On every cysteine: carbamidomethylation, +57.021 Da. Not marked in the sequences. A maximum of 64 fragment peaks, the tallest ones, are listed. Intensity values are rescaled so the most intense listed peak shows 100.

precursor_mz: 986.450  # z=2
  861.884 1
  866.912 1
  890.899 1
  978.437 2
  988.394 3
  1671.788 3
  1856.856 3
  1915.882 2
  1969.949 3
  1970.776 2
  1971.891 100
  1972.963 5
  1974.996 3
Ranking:
  DNAPHYQHSHIGYNYR (prob. 0.60)
  none of these (prob. 0.40)
Observed mass: 1970.885 Da
Peak labels:
1671.788  y13
1856.856  y15
1971.891  precursor

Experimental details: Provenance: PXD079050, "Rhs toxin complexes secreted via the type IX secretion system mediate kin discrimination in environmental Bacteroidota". The material is from Chryseobacterium nematophagum. Recorded for this sample: material: culture supernatant (secreted proteins); genotype: wild type; time: overnight culture; extract: TCA precipitation. Proteins were cut into peptides with trypsin. The data come from timsTOF HT.